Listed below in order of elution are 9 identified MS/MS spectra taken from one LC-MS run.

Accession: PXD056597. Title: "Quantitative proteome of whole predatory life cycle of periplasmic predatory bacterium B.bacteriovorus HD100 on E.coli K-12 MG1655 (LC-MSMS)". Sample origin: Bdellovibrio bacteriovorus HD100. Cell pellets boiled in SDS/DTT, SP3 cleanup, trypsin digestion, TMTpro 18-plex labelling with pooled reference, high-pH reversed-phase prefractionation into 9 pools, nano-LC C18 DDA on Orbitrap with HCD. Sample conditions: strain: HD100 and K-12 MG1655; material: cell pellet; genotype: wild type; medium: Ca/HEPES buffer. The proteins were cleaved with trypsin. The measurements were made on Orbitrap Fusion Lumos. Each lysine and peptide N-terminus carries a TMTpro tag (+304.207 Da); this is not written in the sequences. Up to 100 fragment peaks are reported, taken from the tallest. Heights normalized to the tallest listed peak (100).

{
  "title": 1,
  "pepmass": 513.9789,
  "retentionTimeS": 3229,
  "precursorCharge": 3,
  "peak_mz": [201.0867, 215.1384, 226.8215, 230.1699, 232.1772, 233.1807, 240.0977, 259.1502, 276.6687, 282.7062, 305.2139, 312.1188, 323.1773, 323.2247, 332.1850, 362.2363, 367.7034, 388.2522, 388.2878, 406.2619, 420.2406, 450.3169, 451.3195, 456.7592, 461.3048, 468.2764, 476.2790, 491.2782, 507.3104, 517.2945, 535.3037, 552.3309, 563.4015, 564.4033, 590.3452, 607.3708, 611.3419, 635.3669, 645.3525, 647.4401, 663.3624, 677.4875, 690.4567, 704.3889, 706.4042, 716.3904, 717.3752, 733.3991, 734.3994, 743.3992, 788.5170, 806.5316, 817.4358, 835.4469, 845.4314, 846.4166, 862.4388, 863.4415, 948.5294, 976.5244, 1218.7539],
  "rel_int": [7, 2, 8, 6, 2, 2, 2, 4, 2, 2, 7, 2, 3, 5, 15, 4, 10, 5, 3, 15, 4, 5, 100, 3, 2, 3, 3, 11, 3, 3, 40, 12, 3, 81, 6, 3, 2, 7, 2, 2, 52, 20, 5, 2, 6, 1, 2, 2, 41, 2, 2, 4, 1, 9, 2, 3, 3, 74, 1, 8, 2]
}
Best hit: TEQAEIIK
Est. probability: 99%
Peaks accounted for:
451.3195 y1
564.4033 y2
863.4415 b5
663.3624 b3
734.3994 b4
535.3037 b2
677.4875 y3
406.2619 b1
835.4469 a5
976.5244 b6
635.3669 a3
201.0867 internal AE
305.2139 cleaved tag
706.4042 a4
806.5316 y4
846.4166 b5-NH3
517.2945 b2-H2O
507.3104 a2
845.4314 b5-H2O
788.5170 y4-H2O
645.3525 b3-H2O
282.7062 y2++
717.3752 b4-NH3
948.5294 a6
716.3904 b4-H2O

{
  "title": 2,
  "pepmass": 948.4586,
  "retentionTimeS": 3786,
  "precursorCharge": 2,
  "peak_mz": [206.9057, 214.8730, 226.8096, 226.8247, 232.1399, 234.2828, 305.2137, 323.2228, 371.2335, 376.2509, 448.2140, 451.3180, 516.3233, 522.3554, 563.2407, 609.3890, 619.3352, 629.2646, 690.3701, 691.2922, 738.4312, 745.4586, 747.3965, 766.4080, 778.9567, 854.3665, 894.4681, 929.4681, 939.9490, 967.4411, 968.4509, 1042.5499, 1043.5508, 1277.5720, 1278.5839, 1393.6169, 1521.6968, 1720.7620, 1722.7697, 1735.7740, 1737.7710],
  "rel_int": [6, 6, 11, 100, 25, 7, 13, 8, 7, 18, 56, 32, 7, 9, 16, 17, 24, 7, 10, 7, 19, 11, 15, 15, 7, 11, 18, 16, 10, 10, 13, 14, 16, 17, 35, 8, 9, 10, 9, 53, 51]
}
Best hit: AQDFYLYQDSEGR
Est. probability: 99%
Peaks accounted for:
448.2140 y4
232.1399 y2
619.3352 b3
376.2509 b1
1277.5720 y10
563.2407 y5
929.4681 b5
1043.5508 b6 M+1
766.4080 b4
1042.5499 b6
305.2137 cleaved tag
854.3665 y7
939.9490 precursor-NH3++
967.4411 y8
691.2922 y6

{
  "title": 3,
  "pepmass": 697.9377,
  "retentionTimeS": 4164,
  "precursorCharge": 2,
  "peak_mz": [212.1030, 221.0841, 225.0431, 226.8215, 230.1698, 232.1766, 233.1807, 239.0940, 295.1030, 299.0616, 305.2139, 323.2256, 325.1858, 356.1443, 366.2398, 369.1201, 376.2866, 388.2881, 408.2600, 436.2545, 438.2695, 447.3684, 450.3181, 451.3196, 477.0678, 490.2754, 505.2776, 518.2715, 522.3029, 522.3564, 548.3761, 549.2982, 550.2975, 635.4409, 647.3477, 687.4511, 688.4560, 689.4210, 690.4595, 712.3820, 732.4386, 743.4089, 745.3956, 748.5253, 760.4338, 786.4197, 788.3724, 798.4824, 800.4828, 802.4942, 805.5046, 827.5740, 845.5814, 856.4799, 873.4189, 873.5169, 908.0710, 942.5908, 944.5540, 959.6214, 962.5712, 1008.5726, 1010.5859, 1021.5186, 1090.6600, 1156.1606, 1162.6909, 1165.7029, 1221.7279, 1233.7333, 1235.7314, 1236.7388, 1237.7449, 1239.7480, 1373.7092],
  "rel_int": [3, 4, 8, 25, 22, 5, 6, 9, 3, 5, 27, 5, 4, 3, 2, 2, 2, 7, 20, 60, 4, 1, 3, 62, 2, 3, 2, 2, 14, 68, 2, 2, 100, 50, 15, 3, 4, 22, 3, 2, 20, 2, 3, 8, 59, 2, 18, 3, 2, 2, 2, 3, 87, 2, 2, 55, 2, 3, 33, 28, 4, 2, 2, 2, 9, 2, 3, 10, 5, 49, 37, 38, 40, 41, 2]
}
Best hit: MNPLLAK
Est. probability: 99%
Peaks accounted for:
550.2975 b2
845.5814 y5
522.3564 y2
451.3196 y1
436.2545 b1
760.4338 b4
873.5169 b5
635.4409 y3
944.5540 b6
959.6214 y6
305.2139 cleaved tag
689.4210 precursor-NH3++
408.2600 a1
732.4386 a4
647.3477 b3
522.3029 a2
748.5253 y4
325.1858 internal NPL
438.2695 internal NPLL
942.5908 y6-NH3
212.1030 internal NP
743.4089 b4-NH3

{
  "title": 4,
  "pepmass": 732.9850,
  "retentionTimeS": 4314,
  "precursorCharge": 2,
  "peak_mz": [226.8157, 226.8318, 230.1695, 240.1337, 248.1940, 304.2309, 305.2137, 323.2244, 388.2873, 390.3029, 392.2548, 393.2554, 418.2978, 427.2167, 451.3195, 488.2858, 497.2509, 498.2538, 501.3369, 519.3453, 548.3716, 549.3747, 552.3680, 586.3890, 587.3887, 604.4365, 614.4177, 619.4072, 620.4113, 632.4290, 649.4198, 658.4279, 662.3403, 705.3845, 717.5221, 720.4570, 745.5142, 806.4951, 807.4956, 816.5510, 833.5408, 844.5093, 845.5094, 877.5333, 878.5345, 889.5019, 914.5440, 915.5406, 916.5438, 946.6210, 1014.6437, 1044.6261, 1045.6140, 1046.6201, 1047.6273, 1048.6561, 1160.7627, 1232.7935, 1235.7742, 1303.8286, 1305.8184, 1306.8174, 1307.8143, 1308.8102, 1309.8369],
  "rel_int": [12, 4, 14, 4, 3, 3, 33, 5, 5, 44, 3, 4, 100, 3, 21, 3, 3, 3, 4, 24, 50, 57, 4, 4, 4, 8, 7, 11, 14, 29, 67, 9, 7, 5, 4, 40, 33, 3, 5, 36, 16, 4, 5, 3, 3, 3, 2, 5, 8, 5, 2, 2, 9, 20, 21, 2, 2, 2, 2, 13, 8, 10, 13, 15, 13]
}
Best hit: ITIIAPTK
Est. probability: 99%
Peaks accounted for:
418.2978 b1
649.4198 y3
390.3029 a1
720.4570 y4
816.5510 b5
305.2137 cleaved tag
745.5142 b4
632.4290 b3
519.3453 b2
451.3195 y1
833.5408 y5
604.4365 a3
614.4177 b3-H2O
946.6210 y6
552.3680 y2
717.5221 a4
501.3369 b2-H2O
1014.6437 b7

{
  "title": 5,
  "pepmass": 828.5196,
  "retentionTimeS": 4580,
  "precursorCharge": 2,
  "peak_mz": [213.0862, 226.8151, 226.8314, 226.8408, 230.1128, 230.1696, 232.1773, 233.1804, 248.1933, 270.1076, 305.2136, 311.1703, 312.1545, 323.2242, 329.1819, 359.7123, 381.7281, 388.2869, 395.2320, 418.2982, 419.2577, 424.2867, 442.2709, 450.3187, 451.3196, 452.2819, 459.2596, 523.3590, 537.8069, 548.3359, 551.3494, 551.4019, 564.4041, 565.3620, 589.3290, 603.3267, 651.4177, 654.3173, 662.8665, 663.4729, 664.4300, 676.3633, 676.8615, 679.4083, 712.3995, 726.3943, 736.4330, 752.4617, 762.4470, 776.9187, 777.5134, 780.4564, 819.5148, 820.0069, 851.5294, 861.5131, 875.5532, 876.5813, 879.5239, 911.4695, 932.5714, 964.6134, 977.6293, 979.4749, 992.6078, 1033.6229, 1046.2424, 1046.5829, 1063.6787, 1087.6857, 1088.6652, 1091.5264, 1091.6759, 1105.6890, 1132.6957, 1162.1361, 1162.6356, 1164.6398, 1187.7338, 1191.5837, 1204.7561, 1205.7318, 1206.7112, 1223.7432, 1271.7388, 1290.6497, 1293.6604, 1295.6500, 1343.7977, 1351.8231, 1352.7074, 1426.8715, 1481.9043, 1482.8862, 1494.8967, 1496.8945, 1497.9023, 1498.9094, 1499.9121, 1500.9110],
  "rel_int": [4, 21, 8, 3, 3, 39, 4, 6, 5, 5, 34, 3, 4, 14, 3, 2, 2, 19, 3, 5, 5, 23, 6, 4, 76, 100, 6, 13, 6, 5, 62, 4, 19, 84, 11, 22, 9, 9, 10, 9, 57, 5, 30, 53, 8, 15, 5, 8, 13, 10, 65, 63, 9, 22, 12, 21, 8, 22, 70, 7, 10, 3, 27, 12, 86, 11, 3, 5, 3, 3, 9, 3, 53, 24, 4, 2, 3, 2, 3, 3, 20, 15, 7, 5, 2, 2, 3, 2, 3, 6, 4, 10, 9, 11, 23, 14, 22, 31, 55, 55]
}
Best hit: FVQTVLVNK
Est. probability: 99%
Peaks accounted for:
452.2819 b1
992.6078 b6
565.3620 y2
451.3196 y1
879.5239 b5
777.5134 y4
780.4564 b4
551.3494 b2
664.4300 y3
1091.6759 b7
679.4083 b3
305.2136 cleaved tag
977.6293 y6
1105.6890 y7
424.2867 a1
876.5813 y5
820.0069 precursor-NH3++
861.5131 b5-H2O
1204.7561 y8
523.3590 a2
762.4470 b4-H2O
851.5294 a5
651.4177 a3
819.5148 precursor-H2O++
1088.6652 y7-NH3
752.4617 a4
548.3359 y2-NH3
311.1703 internal VQT-H2O
964.6134 a6
230.1128 internal QT
329.1819 internal VQT
1063.6787 a7
1087.6857 y7-H2O

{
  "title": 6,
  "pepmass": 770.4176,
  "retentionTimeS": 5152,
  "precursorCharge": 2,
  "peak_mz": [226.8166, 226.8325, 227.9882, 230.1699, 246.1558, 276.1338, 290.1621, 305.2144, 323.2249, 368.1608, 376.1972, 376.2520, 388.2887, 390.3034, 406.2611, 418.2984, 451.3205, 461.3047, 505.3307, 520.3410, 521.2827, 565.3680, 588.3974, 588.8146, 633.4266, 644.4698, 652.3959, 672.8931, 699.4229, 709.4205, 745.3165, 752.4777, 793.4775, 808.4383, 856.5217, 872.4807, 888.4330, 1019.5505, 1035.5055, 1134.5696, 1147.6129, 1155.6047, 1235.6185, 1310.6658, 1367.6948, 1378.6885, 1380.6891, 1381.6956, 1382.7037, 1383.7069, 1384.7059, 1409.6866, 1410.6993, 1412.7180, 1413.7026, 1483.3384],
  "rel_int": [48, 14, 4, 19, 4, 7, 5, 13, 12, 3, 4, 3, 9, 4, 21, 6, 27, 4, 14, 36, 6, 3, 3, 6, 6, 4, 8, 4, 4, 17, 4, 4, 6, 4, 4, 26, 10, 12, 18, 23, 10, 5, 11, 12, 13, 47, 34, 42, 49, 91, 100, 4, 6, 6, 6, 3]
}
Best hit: TVFGYFQFAR
Est. probability: 99%
Peaks accounted for:
872.4807 b5
1134.5696 y9
406.2611 b1
1035.5055 y8
709.4205 b4
505.3307 b2
305.2144 cleaved tag
1019.5505 b6
888.4330 y7
1147.6129 b7
652.3959 b3
521.2827 y4
376.1972 y3-NH3
246.1558 y2

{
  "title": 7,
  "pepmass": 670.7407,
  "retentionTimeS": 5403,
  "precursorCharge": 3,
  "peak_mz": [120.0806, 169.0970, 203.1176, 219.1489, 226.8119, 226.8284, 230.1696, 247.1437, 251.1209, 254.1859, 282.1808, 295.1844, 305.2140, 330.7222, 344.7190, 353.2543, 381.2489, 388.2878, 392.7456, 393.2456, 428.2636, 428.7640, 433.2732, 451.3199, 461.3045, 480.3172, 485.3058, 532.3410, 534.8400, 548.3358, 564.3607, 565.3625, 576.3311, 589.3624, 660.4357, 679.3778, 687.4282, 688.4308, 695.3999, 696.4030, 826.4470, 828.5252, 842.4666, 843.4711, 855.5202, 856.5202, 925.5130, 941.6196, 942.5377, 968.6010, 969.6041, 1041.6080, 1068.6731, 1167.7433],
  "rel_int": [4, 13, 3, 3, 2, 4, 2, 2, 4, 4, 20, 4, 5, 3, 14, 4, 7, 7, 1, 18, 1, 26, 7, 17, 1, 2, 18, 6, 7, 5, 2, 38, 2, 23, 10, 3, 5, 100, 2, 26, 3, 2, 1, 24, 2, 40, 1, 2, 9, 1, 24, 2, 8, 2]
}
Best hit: QVGVPALVVFMNK
Est. probability: 99%
Peaks accounted for:
688.4308 b4
856.5202 b6
565.3625 y2
696.4030 y3
969.6041 b7
843.4711 y4
589.3624 b3
282.1808 internal PAL
451.3199 y1
169.0970 internal PA
660.4357 a4
942.5377 y5
1068.6731 b8
381.2489 internal VPAL
433.2732 b1
532.3410 b2
305.2140 cleaved tag
548.3358 y2-NH3
120.0806 immonium F
679.3778 y3-NH3
826.4470 y4-NH3
219.1489 internal VF-CO
1041.6080 y6
247.1437 internal VF
480.3172 internal PALVV
828.5252 a6
1167.7433 b9
925.5130 y5-NH3

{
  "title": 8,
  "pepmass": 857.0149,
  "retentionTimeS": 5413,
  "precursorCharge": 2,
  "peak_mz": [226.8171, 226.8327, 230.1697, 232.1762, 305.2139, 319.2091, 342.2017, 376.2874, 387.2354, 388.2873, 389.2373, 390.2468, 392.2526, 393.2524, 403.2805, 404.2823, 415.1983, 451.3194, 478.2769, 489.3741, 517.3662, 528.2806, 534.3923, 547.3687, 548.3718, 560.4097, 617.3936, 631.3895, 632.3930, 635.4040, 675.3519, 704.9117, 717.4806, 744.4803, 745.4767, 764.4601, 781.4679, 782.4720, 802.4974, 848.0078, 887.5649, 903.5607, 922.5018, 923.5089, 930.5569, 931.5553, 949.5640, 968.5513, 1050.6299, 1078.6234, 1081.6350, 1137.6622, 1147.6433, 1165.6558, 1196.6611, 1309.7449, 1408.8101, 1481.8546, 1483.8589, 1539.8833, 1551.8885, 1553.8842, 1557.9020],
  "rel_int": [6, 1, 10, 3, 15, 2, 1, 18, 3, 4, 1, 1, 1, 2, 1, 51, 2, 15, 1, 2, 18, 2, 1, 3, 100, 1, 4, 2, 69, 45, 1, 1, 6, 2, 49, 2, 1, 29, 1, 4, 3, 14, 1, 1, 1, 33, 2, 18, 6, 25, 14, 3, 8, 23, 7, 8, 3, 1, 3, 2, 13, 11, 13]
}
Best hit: VIDLWFSPK
Est. probability: 99%
Peaks accounted for:
548.3718 y2
632.3930 b3
404.2823 b1
745.4767 b4
635.4040 y3
931.5553 b5
782.4720 y4
1078.6234 b6
1165.6558 b7
376.2874 a1
517.3662 b2
968.5513 y5
451.3194 y1
305.2139 cleaved tag
903.5607 a5
1081.6350 y6
1309.7449 y8
1147.6433 b7-H2O
1196.6611 y7
717.4806 a4
1050.6299 a6
617.3936 y3-H2O
848.0078 precursor-H2O++
1137.6622 a7
764.4601 y4-H2O
489.3741 a2
528.2806 internal IDLW
415.1983 internal DLW
342.2017 internal IDL

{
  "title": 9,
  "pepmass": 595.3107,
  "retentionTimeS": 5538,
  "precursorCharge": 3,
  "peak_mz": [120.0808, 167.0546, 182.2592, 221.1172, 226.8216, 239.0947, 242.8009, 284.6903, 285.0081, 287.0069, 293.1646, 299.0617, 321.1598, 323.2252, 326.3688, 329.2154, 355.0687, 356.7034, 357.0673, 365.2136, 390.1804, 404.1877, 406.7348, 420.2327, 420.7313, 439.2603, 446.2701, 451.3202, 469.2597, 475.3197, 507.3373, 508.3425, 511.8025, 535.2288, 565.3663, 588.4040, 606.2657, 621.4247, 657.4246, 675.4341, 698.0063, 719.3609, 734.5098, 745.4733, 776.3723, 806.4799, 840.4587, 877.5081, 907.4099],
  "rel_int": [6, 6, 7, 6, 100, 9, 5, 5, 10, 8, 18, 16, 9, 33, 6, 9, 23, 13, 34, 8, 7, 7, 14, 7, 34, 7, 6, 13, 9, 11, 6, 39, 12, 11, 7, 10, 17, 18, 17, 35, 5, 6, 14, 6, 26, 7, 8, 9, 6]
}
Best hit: GIISMAMGIAMGGDR
Est. probability: 99%
Peaks accounted for:
675.4341 b4
776.3723 y8
606.2657 y6
657.4246 b4-H2O
535.2288 y5
475.3197 b2
588.4040 b3
877.5081 b6
806.4799 b5
404.1877 y4
907.4099 y9